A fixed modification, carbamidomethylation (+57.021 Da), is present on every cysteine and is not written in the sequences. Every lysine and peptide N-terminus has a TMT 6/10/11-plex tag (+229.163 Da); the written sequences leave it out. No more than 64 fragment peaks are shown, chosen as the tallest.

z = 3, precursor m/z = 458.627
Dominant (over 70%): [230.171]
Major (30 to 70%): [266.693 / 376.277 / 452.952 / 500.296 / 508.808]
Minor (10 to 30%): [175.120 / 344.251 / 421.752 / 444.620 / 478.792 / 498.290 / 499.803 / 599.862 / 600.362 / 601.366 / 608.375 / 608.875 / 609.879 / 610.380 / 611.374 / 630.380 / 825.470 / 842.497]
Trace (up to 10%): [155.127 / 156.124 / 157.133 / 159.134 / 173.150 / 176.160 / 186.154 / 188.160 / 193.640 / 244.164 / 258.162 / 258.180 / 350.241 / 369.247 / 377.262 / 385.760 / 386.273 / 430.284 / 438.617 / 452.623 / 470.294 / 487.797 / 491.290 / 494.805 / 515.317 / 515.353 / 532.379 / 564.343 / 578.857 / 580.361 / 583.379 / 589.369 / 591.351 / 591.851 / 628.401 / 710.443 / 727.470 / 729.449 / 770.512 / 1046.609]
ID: RELVDRK
Confidence in the match: moderate, 65%
Runners-up: REIVDRK (very low, 30%)
Mass alone cannot separate the I and L versions.
Ions assigned (top candidate):
193.640	b1²⁺
230.171	whole tag
258.162	b2²⁺
258.180	y2-NH3²⁺
266.693	y2²⁺
376.277	y1
386.273	b1
421.752	b5²⁺
430.284	y5²⁺
452.623	parent-H2O³⁺
452.952	parent-NH3³⁺
491.290	b6-NH3²⁺
494.805	y6²⁺
498.290	b2-NH3
499.803	b6²⁺
515.317	b2
515.353	y2-NH3
532.379	y2
611.374	b3-NH3
628.401	b3
630.380	y3-NH3
710.443	b4-NH3
727.470	b4
729.449	y4-NH3
825.470	b5-NH3
842.497	b5

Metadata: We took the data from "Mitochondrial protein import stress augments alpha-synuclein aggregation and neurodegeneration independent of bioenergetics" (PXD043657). The sample was taken from Mus musculus. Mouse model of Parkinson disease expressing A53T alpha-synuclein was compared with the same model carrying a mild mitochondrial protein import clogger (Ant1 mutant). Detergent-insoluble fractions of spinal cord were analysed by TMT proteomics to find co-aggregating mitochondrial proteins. Triton X-100 insoluble spinal cord fraction, EasyPep trypsin/Lys-C digestion, TMT labelling, pooled, high-pH reversed-phase fractionation into 8 fractions, 135 min nanoLC gradient, Orbitrap Fusion Lumos, MS2 at 50k resolution. Protease used: trypsin. The measurements were made on Orbitrap Fusion Lumos.